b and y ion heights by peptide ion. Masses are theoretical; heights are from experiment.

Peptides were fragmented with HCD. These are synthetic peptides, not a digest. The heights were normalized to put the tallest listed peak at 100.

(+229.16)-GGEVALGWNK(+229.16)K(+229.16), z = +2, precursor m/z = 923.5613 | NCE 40
287.192 = 14 (b(1))
344.213 = 11 (b(2))
376.276 = 33 (y(1))
473.256 = 100 (b(3))
545.842 = 7 (y(5)(2+))
572.324 = 61 (b(4))
602.384 = 3 (y(6)(2+))
637.903 = 4 (y(7)(2+))
643.361 = 73 (b(5))
733.534 = 17 (y(2))
756.445 = 25 (b(6))
813.467 = 22 (b(7))
847.577 = 22 (y(3))
999.546 = 6 (b(8))
1033.656 = 8 (y(4))
1090.677 = 24 (y(5))
1113.589 = 5 (b(9))
1203.761 = 9 (y(6))
1274.798 = 9 (y(7))
1373.867 = 4 (y(8))

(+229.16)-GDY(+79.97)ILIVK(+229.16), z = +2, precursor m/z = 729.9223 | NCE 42
287.192 = 20 (b(1))
376.276 = 100 (y(1))
402.219 = 91 (b(2))
475.344 = 73 (y(2))
588.428 = 36 (y(3))
645.248 = 46 (b(3))
701.512 = 24 (y(4))
758.332 = 53 (b(4))
814.596 = 5 (y(5))
871.416 = 62 (b(5))
984.500 = 27 (b(6))
1057.626 = 4 (y(6))
1083.569 = 8 (b(7))
1172.653 = 1 (y(7))

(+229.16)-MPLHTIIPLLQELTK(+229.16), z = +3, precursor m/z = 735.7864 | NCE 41
354.707 = 65 (b(4)(2+))
361.211 = 18 (b(1))
376.276 = 30 (y(1))
405.231 = 100 (b(5)(2+))
458.263 = 5 (b(2))
461.773 = 13 (b(6)(2+))
477.323 = 42 (y(2))
518.315 = 10 (b(7)(2+))
566.841 = 2 (b(8)(2+))
571.348 = 70 (b(3))
590.407 = 30 (y(3))
708.406 = 15 (b(4))
719.450 = 26 (y(4))
809.454 = 17 (b(5))
847.509 = 22 (y(5))
922.538 = 14 (b(6))
960.593 = 12 (y(6))
1035.622 = 9 (b(7))
1073.677 = 3 (y(7))
1170.729 = 18 (y(8))
1283.814 = 1 (y(9))

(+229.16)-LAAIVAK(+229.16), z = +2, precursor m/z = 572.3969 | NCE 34
343.254 = 100 (b(1))
376.276 = 51 (y(1))
414.291 = 73 (b(2))
447.313 = 74 (y(2))
485.328 = 87 (b(3))
546.381 = 91 (y(3))
598.413 = 85 (b(4))
659.465 = 54 (y(4))
697.481 = 52 (b(5))
730.502 = 55 (y(5))
768.518 = 21 (b(6))
801.540 = 94 (y(6))

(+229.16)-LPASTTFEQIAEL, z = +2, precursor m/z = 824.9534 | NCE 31
132.102 = 6 (y(1))
261.145 = 8 (y(2))
332.182 = 6 (y(3))
343.254 = 45 (b(1))
445.266 = 5 (y(4))
511.344 = 17 (b(3))
598.376 = 14 (b(4))
699.424 = 38 (b(5))
800.472 = 100 (b(6))
947.540 = 62 (b(7))
1076.583 = 61 (b(8))
1204.641 = 73 (b(9))
1317.725 = 11 (b(10))
1388.762 = 6 (b(11))

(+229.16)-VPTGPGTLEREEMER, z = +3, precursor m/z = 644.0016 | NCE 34
175.119 = 37 (y(1))
304.162 = 2 (y(2))
329.239 = 56 (b(1))
425.198 = 12 (y(6)(2+))
435.202 = 8 (y(3))
489.719 = 1 (y(7)(2+))
527.339 = 4 (b(3))
564.245 = 5 (y(4))
584.361 = 15 (b(4))
596.785 = 1 (y(9)(2+))
619.359 = 4 (b(10)(2+))
673.822 = 4 (y(11)(2+))
683.880 = 3 (b(11)(2+))
693.287 = 6 (y(5))
702.333 = 4 (y(12)(2+))
738.435 = 5 (b(6))
748.401 = 9 (b(12)(2+))
752.857 = 5 (y(13)(2+))
801.383 = 100 (y(14)(2+))
813.922 = 5 (b(13)(2+))
839.482 = 4 (b(7))
878.443 = 17 (b(14)(2+))
1081.609 = 1 (b(9))

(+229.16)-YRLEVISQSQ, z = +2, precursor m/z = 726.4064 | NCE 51
147.076 = 86 (y(1))
234.108 = 33 (y(2))
393.234 = 78 (b(1))
445.768 = 14 (b(5)(2+))
502.311 = 3 (b(6)(2+))
549.335 = 56 (b(2))
662.419 = 19 (b(3))
791.461 = 100 (b(4))
890.530 = 19 (b(5))

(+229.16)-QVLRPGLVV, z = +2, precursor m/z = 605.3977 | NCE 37
118.086 = 8 (y(1))
217.155 = 43 (y(2))
330.239 = 35 (y(3))
358.229 = 100 (b(1))
363.745 = 67 (b(4)(2+))
440.782 = 24 (b(6)(2+))
457.297 = 73 (b(2))
484.313 = 37 (y(5))
497.324 = 57 (b(7)(2+))
546.858 = 79 (b(8)(2+))
570.381 = 50 (b(3))
640.414 = 14 (y(6))
726.482 = 18 (b(4))
753.498 = 40 (y(7))
852.567 = 74 (y(8))
993.641 = 6 (b(7))

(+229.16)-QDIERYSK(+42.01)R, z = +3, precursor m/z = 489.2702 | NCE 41
175.119 = 43 (y(1))
345.224 = 6 (y(2))
358.229 = 19 (b(1))
376.214 = 21 (y(5)(2+))
432.257 = 27 (y(3))
436.245 = 12 (b(5)(2+))
440.735 = 2 (y(6)(2+))
473.256 = 100 (b(2))
497.277 = 49 (y(7)(2+))
517.777 = 3 (b(6)(2+))
554.791 = 6 (y(8)(2+))
561.293 = 7 (b(7)(2+))
586.340 = 18 (b(3))
595.320 = 31 (y(4))
715.382 = 8 (b(4))

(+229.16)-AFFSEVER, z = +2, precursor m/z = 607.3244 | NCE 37
175.119 = 100 (y(1))
301.207 = 37 (b(1))
304.162 = 8 (y(2))
403.230 = 31 (y(3))
448.276 = 32 (b(2))
532.273 = 4 (y(4))
595.344 = 29 (b(3))
619.305 = 11 (y(5))
682.376 = 33 (b(4))
766.373 = 17 (y(6))
811.419 = 95 (b(5))
910.487 = 22 (b(6))
913.441 = 30 (y(7))
1039.530 = 24 (b(7))

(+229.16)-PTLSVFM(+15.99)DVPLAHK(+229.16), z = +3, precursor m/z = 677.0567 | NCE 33
257.171 = 15 (y(2)(2+))
292.690 = 19 (y(3)(2+))
349.232 = 5 (y(4)(2+))
376.276 = 23 (y(1))
397.758 = 100 (y(5)(2+))
428.271 = 4 (b(2))
447.292 = 33 (y(6)(2+))
504.806 = 1 (y(7)(2+))
513.335 = 40 (y(2))
541.355 = 11 (b(3))
578.323 = 1 (y(8)(2+))
584.372 = 28 (y(3))
628.387 = 15 (b(4))
651.858 = 1 (y(9)(2+))
697.456 = 12 (y(4))
701.392 = 1 (y(10)(2+))
727.455 = 47 (b(5))
794.509 = 85 (y(5))
874.524 = 24 (b(6))
1008.604 = 1 (y(7))
1021.559 = 3 (b(7))
1136.586 = 23 (b(8))
1235.654 = 13 (b(9))

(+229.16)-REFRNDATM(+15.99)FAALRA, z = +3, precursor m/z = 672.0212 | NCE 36
246.156 = 3 (y(2))
359.240 = 2 (y(3))
386.271 = 9 (b(1))
409.745 = 12 (b(4)(2+))
430.277 = 6 (y(4))
466.767 = 12 (b(5)(2+))
501.314 = 7 (y(5))
515.314 = 9 (b(2))
524.280 = 100 (b(6)(2+))
559.799 = 8 (b(7)(2+))
610.323 = 3 (b(8)(2+))
662.382 = 2 (b(3))
676.841 = 1 (y(12)(2+))
683.840 = 5 (b(9)(2+))
750.375 = 3 (y(13)(2+))
757.375 = 2 (b(10)(2+))
792.893 = 4 (b(11)(2+))
795.418 = 2 (y(7))
828.412 = 5 (b(12)(2+))
884.954 = 2 (b(13)(2+))
896.466 = 3 (y(8))
967.503 = 5 (y(9))

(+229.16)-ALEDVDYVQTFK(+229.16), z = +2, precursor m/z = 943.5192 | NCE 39
301.207 = 100 (b(1))
376.276 = 67 (y(1))
414.291 = 43 (b(2))
523.344 = 33 (y(2))
543.334 = 28 (b(3))
624.392 = 30 (y(3))
658.361 = 80 (b(4))
752.450 = 24 (y(4))
757.429 = 12 (b(5))
851.519 = 10 (y(5))
872.456 = 68 (b(6))
1014.582 = 14 (y(6))
1035.520 = 24 (b(7))
1129.609 = 7 (y(7))
1134.588 = 13 (b(8))
1228.677 = 5 (y(8))
1262.647 = 6 (b(9))
1343.704 = 3 (y(9))
1363.694 = 1 (b(10))
1472.747 = 1 (y(10))

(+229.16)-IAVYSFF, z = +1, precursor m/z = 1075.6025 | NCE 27
313.155 = 2 (y(2))
343.254 = 31 (b(1))
400.187 = 1 (y(3))
414.291 = 43 (b(2))
513.360 = 100 (b(3))
676.423 = 57 (b(4))
763.455 = 45 (b(5))
910.524 = 28 (b(6))